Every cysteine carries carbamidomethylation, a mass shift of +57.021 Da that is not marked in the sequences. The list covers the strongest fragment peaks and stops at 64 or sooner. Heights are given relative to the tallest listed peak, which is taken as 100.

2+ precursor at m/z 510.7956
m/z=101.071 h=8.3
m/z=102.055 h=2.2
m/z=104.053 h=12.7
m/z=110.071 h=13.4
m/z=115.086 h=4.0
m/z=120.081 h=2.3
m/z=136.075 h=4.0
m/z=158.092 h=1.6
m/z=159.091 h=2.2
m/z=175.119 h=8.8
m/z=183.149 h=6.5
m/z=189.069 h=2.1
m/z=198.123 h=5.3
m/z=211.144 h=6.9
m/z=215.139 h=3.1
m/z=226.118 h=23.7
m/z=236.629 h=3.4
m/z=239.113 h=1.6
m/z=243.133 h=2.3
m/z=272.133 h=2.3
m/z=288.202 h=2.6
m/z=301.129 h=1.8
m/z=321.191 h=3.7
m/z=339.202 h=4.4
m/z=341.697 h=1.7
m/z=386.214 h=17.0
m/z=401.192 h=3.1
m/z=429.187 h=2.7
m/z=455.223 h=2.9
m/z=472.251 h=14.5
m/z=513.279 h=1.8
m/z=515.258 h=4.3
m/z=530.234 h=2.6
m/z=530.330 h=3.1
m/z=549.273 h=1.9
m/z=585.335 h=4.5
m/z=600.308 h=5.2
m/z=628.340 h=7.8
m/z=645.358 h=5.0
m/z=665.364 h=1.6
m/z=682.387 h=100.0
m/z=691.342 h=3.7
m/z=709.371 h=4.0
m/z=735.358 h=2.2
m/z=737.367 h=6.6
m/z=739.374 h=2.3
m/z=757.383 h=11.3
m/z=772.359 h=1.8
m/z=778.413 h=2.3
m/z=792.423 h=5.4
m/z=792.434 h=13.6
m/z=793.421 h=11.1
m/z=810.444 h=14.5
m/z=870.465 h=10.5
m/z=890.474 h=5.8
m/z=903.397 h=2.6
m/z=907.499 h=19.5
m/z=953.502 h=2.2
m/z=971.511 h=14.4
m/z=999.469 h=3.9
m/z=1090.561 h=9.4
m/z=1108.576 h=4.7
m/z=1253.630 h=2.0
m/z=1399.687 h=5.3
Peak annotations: 175.12: y_1 +R; 472.25: y_4 +PAE; 236.63: y_4 2+; 585.34: y_5 +L; 682.39: y_6 +P; 341.70: y_6 2+; 810.44: y_7 +Q; 907.50: y_8 +P; 211.14: b_2 +LP; 339.20: b_3 +Q; 158.09: y_1-NH3; 455.22: y_4-NH3; 665.36: y_6-NH3; 792.43: y_7-H2O; 793.42: y_7-NH3; 890.47: y_8-NH3; 321.19: b_3-H2O; 183.15: a_2; 198.12: internal PQ-CO; 226.12: internal PQ; 101.07: imm. Q; 102.06: imm. E
Proposed peptides:
- LPQPLPAER, almost certain
Chemical formula: C46H77N13O13 | Theoretical neutral mass: 1019.5764 Da | Matched intensity: 56% | Backbone bonds with an ion: 6 of 8 | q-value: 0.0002 | Neutral mass: 1019.577 Da | Order taken from the database: P6-E8
Probably mixed in: MGAYHTIELEPNR, 3+, precursor 510.92. Ions: 189.07: b_2; 386.21: y_3; 515.26: y_4; 628.34: y_5; 757.38: y_6; 870.47: y_7; 903.40: b_8; 971.51: y_8; 1108.58: y_9; 1399.69: y_12

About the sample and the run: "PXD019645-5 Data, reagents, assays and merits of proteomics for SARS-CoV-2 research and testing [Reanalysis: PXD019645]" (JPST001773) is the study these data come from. The proteins underwent trypsin digestion. MS/MS acquired on Orbitrap Fusion Lumos.